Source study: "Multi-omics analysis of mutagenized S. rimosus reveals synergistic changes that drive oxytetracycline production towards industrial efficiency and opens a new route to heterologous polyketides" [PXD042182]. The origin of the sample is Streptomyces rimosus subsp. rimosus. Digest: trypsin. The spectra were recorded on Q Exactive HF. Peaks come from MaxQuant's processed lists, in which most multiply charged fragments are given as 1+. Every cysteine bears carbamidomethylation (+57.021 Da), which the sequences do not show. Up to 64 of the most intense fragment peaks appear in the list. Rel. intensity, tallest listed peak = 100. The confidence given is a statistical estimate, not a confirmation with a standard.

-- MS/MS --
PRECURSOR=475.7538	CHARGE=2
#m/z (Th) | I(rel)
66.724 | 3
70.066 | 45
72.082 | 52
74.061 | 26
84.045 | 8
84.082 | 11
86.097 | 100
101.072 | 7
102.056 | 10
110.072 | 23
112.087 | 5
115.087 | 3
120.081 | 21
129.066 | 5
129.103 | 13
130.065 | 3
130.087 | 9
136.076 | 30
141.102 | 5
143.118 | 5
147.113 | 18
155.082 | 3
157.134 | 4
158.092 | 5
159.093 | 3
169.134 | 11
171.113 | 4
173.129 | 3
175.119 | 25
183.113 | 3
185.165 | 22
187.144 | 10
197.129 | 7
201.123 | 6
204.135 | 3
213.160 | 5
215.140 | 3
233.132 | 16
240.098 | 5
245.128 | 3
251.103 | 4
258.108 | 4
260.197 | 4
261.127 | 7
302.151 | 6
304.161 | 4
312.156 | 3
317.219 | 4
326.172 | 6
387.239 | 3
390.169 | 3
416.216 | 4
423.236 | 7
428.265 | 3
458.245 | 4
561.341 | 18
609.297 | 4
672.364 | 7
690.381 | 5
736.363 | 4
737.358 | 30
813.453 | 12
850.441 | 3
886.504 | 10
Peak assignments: 70.07: immonium P | 84.05: immonium E-H2O | 84.08: immonium K-NH3 | 86.10: immonium L/I | 102.06: immonium E | 120.08: immonium F | 129.10: y1-H2O | 130.09: y1-NH3 | 147.11: y1 | 197.13: b2-CH4SO | 233.13: a2 | 260.20: y2 | 261.13: b2 | 302.15: int(PFG) | 317.22: y3 | 326.17: b3-CH4SO | 390.17: b3 | 561.34: y5 | 690.38: y6
Peptide call: M(ox)LEPFGIK, probability 0.99
Modifications: oxidation on M1
Molecular formula: C44H71N9O12S
Calculated mass: 949.4943 Da
Matched intensity: 44%
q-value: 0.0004
Protein match: Acetolactate synthase small subunit (ilvH, A0ABY3YXL2)
Neutral mass: 949.493 Da
Order not fixed by the main ion series: M1-L2, P4-F5